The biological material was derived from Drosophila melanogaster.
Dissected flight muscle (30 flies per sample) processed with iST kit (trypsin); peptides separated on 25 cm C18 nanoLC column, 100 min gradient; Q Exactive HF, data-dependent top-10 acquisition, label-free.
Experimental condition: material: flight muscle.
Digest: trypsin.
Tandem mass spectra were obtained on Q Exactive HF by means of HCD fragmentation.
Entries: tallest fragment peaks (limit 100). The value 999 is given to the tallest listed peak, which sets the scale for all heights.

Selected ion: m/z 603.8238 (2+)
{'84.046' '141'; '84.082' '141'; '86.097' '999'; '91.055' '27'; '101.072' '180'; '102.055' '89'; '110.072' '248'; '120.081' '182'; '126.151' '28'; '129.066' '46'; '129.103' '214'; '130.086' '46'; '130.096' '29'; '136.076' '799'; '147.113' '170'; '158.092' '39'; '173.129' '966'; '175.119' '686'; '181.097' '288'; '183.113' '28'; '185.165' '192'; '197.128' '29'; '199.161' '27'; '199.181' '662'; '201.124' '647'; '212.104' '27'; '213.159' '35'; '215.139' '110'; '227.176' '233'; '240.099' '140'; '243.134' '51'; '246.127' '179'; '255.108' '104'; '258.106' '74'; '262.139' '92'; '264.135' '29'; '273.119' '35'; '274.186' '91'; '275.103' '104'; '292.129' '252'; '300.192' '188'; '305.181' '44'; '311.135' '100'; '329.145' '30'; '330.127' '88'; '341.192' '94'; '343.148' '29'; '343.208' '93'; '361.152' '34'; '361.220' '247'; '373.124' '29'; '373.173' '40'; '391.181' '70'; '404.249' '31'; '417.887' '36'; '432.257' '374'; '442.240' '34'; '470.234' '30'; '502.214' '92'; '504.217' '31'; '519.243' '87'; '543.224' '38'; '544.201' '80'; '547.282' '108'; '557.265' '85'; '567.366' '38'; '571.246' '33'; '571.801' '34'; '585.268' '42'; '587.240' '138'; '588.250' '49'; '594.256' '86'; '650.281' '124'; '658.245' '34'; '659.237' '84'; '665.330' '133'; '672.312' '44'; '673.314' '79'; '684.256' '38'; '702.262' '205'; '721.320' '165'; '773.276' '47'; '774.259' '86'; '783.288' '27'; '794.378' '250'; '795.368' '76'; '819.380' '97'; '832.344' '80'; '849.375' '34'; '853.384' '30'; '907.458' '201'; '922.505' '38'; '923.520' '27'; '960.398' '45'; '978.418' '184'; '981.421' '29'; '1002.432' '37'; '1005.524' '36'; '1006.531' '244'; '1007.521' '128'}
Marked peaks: y1 +K = 147.113 | y3 +AS = 305.181 | y4 +V = 404.249 | y6 +C(cam)T = 665.330 | y7 +E = 794.378 | y8 +I = 907.458 | y9 +V = 1006.531 | b2 +TV = 201.124 | b3 +V = 300.192 | y1-H2O = 129.103 | y1-NH3 = 130.086 | b2-H2O = 183.113 | a2 = 173.129 | IEC(cam)T internal = 504.217 | immonium E-H2O = 84.046 | immonium K-NH3 = 84.082 | immonium L/I = 86.097 | immonium E = 102.055
Assignment: TVVIEC(cam)TVASK [0.99]
Modified residues: carbamidomethylation on C6
Elemental formula: C51H91N13O18S
Calculated monoisotopic mass: 1205.6326 Da
Precursor mass error: +0.4 ppm
Share of listed intensity explained: 34%
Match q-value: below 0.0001
Measured neutral mass: 1205.633 Da
Residues whose order the peaks leave open: T1-V2, C6-T7, A9-S10
Probable second peptide in the scan: LLEQAMQEDK (2+, m/z 602.80): b2 = 227.176 | y2 = 262.139 | y3 = 391.181 | y4 = 519.243 | y5 = 650.281 | y6 = 721.320 | y7 = 849.375 | y8 = 978.418